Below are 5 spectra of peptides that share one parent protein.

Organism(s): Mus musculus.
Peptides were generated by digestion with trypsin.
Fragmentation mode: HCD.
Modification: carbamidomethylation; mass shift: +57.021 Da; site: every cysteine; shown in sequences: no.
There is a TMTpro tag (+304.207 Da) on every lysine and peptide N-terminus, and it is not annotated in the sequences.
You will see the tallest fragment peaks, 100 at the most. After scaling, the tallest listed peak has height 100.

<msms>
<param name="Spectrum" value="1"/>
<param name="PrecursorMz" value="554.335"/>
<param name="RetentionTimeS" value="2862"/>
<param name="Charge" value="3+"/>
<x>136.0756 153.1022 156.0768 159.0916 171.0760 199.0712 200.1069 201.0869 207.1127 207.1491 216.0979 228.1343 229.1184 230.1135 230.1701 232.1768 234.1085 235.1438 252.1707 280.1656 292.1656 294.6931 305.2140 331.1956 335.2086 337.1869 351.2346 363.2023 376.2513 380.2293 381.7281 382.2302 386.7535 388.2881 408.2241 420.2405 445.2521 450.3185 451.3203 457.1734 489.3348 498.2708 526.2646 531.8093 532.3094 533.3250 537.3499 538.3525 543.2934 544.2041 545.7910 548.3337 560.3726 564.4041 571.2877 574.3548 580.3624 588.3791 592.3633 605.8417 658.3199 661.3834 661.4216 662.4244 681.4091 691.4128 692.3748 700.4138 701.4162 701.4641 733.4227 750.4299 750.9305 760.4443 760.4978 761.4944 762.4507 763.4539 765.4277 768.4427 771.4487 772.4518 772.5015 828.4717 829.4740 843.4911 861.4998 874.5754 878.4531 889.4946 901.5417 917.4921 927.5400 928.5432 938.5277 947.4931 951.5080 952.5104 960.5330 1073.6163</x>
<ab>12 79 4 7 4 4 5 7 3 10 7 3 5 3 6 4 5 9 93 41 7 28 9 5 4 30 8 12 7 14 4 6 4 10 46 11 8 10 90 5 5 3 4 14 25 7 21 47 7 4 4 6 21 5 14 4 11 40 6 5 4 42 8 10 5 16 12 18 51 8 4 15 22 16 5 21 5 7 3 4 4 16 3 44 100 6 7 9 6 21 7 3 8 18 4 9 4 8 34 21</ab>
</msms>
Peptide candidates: {"DLQVEALHK": "99%"}
What each peak is: 451.3203 [y_1+]; 588.3791 [y_2+]; 294.6931 [y_2++]; 701.4641 [y_3+]; 351.2346 [y_3++]; 772.5015 [y_4+]; 386.7535 [y_4++]; 901.5417 [y_5+]; 420.2405 [b_1+]; 533.3250 [b_2+]; 661.3834 [b_3+]; 889.4946 [b_5+]; 960.5330 [b_6+]; 1073.6163 [b_7+]; 605.8417 [b_8++]; 861.4998 [a_5+]; 548.3337 [precursor-H2O+++]; 305.2140 [intact tag]

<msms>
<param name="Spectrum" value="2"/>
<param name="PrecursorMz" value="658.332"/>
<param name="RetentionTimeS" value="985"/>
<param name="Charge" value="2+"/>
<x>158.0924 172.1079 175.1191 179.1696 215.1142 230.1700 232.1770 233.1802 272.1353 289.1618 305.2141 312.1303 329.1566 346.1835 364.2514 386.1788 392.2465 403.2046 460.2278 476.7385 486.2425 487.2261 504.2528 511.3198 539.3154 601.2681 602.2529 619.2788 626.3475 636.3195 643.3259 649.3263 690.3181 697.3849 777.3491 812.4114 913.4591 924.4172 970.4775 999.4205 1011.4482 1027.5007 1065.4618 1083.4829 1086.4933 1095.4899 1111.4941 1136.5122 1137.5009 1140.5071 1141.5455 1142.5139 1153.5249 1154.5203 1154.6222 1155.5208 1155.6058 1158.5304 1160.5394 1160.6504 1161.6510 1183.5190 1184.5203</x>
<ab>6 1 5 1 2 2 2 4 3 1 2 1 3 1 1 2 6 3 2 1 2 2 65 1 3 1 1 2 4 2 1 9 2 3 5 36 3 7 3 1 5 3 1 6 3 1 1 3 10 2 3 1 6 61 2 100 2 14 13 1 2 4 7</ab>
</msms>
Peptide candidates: {"SFSADTGGGGR": "99%"}
What each peak is: 175.1191 [y_1+]; 289.1618 [y_3+]; 346.1835 [y_4+]; 403.2046 [y_5+]; 504.2528 [y_6+]; 619.2788 [y_7+]; 690.3181 [y_8+]; 777.3491 [y_9+]; 924.4172 [y_10+]; 392.2465 [b_1+]; 539.3154 [b_2+]; 626.3475 [b_3+]; 697.3849 [b_4+]; 812.4114 [b_5+]; 913.4591 [b_6+]; 970.4775 [b_7+]; 1027.5007 [b_8+]; 1141.5455 [b_10+]; 158.0924 [y_1-NH3+]; 215.1142 [y_2-NH3+]; 272.1353 [y_3-NH3+]; 329.1566 [y_4-NH3+]; 386.1788 [y_5-NH3+]; 486.2425 [y_6-H2O+]; 487.2261 [y_6-NH3+]; 601.2681 [y_7-H2O+]; 602.2529 [y_7-NH3+]; 364.2514 [a_1+]; 511.3198 [a_2+]; 649.3263 [precursor-H2O++]; 305.2141 [intact tag]

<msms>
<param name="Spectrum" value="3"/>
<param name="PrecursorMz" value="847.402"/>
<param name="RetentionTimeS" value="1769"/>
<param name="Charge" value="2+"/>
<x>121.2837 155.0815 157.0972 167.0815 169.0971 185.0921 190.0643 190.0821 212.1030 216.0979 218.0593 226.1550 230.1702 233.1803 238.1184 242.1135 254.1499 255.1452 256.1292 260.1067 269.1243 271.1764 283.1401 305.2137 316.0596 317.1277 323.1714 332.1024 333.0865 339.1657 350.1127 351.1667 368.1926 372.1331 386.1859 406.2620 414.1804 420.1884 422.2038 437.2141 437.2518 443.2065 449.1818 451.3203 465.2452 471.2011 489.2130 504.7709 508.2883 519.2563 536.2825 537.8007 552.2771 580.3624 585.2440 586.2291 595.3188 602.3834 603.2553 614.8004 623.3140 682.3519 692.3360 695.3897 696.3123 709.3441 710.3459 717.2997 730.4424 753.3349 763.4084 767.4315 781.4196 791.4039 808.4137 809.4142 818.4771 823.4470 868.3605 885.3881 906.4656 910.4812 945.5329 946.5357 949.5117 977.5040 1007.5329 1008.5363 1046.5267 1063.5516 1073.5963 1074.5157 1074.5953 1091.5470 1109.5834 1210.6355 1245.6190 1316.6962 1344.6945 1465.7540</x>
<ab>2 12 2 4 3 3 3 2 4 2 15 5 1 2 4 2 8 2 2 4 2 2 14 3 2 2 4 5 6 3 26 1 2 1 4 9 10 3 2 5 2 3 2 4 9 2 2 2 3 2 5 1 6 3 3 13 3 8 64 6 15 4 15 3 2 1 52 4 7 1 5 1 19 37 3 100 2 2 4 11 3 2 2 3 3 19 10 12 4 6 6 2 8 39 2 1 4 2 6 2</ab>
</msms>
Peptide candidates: {"CSASVPANPGVCGN": "99%"}
What each peak is: 190.0821 [y_2+]; 350.1127 [y_3+]; 449.1818 [y_4+]; 603.2553 [y_6+]; 717.2997 [y_7+]; 885.3881 [y_9+]; 465.2452 [b_1+]; 552.2771 [b_2+]; 623.3140 [b_3+]; 710.3459 [b_4+]; 809.4142 [b_5+]; 906.4656 [b_6+]; 977.5040 [b_7+]; 1091.5470 [b_8+]; 1245.6190 [b_10+]; 1344.6945 [b_11+]; 332.1024 [y_3-H2O+]; 333.0865 [y_3-NH3+]; 586.2291 [y_6-NH3+]; 868.3605 [y_9-NH3+]; 692.3360 [b_4-H2O+]; 791.4039 [b_5-H2O+]; 1074.5157 [b_8-NH3+]; 437.2518 [a_1+]; 595.3188 [a_3+]; 682.3519 [a_4+]; 781.4196 [a_5+]; 949.5117 [a_7+]; 1063.5516 [a_8+]; 1316.6962 [a_11+]; 155.0815 [int PG]; 157.0972 [int GV]; 169.0971 [int PA]; 190.0643 [int CG-CO]; 212.1030 [int NP]; 218.0593 [int CG]; 254.1499 [int PGV]; 260.1067 [int VC]; 269.1243 [int NPG]; 283.1401 [int PAN]; 317.1277 [int GVC]; 368.1926 [int NPGV]; 414.1804 [int PGVC]; 437.2141 [int PANPG]; 471.2011 [int PGVCG]; 536.2825 [int PANPGV]; 305.2137 [intact tag]

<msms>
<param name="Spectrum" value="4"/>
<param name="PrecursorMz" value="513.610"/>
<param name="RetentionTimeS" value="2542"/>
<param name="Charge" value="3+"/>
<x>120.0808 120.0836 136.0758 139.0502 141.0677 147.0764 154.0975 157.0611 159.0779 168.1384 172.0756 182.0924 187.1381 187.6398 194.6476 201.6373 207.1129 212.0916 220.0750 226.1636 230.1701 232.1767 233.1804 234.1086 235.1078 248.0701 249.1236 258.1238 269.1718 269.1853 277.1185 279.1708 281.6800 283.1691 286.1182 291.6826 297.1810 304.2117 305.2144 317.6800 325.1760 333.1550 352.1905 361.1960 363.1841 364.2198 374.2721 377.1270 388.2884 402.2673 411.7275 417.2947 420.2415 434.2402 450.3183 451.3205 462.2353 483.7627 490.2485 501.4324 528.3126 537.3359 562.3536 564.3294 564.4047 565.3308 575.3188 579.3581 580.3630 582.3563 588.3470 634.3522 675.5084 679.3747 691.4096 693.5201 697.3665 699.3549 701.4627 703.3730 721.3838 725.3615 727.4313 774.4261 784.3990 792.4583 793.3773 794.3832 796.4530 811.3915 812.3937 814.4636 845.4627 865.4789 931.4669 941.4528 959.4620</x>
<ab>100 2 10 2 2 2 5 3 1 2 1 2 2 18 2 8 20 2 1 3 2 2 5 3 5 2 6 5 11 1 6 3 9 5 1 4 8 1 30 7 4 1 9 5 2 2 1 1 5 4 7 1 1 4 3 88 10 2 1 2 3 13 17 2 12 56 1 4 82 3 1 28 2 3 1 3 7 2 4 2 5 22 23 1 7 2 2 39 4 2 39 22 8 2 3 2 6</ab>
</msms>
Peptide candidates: {"PYCSFEK": "98%"}
What each peak is: 451.3205 [y_1+]; 226.1636 [y_1++]; 580.3630 [y_2+]; 727.4313 [y_3+]; 364.2198 [y_3++]; 814.4636 [y_4+]; 402.2673 [b_1+]; 565.3308 [b_2+]; 725.3615 [b_3+]; 812.3937 [b_4+]; 959.4620 [b_5+]; 562.3536 [y_2-H2O+]; 281.6800 [y_2-H2O++]; 796.4530 [y_4-H2O+]; 794.3832 [b_4-H2O+]; 941.4528 [b_5-H2O+]; 374.2721 [a_1+]; 537.3359 [a_2+]; 697.3665 [a_3+]; 784.3990 [a_4+]; 931.4669 [a_5+]; 207.1129 [int SF-CO]; 220.0750 [int CS-CO]; 235.1078 [int SF]; 248.0701 [int CS]; 249.1236 [int FE-CO]; 277.1185 [int FE]; 120.0808 [imm(F)]; 136.0758 [imm(Y)]; 305.2144 [intact tag]

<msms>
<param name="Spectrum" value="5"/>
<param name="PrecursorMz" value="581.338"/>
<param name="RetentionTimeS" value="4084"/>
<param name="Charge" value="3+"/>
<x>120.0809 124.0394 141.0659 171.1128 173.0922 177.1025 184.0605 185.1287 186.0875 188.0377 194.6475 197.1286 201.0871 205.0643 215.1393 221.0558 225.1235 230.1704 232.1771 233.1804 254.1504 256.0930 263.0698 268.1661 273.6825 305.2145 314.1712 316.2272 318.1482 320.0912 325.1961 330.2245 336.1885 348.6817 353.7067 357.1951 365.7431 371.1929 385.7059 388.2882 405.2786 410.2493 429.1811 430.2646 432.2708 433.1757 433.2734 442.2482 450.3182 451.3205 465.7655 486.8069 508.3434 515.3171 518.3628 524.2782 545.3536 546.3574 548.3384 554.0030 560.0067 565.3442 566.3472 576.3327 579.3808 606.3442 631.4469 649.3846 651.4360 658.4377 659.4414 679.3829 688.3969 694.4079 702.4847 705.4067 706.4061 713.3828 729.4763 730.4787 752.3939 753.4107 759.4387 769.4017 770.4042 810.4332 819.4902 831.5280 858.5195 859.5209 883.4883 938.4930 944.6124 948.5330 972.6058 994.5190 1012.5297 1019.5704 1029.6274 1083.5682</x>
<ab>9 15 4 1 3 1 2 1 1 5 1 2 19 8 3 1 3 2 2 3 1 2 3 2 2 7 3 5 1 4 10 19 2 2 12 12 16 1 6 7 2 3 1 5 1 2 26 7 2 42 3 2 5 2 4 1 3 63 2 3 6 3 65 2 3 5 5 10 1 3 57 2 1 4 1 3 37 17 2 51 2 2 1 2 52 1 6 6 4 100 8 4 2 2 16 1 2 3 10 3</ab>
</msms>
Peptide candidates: {"QLIAELGM(ox)DK": "99%"}
What each peak is: 451.3205 [y_1+]; 566.3472 [y_2+]; 713.3828 [y_3+]; 357.1951 [y_3++]; 770.4042 [y_4+]; 385.7059 [y_4++]; 883.4883 [y_5+]; 442.2482 [y_5++]; 1012.5297 [y_6+]; 1083.5682 [y_7+]; 433.2734 [b_1+]; 546.3574 [b_2+]; 659.4414 [b_3+]; 730.4787 [b_4+]; 859.5209 [b_5+]; 972.6058 [b_6+]; 1029.6274 [b_7+]; 548.3384 [y_2-H2O+]; 649.3846 [y_3-CH4SO+]; 325.1961 [y_3-CH4SO++]; 348.6817 [y_3-NH3++]; 706.4061 [y_4-CH4SO+]; 752.3939 [y_4-H2O+]; 353.7067 [y_4-CH4SO++]; 819.4902 [y_5-CH4SO+]; 410.2493 [y_5-CH4SO++]; 948.5330 [y_6-CH4SO+]; 994.5190 [y_6-H2O+]; 1019.5704 [y_7-CH4SO+]; 405.2786 [a_1+]; 518.3628 [a_2+]; 631.4469 [a_3+]; 702.4847 [a_4+]; 831.5280 [a_5+]; 944.6124 [a_6+]; 560.0067 [precursor-CH4SO+++]; 171.1128 [int LG]; 173.0922 [int AE-CO]; 185.1287 [int IA]; 201.0871 [int AE]; 205.0643 [int GM(ox)]; 263.0698 [int M(ox)D]; 314.1712 [int IAE]; 318.1482 [int LGM(ox)]; 320.0912 [int GM(ox)D]; 371.1929 [int AELG]; 433.1757 [int LGM(ox)D]; 305.2145 [intact tag]

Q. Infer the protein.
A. E3 ubiquitin-protein ligase UBR4 (Ubr4, A2AN08).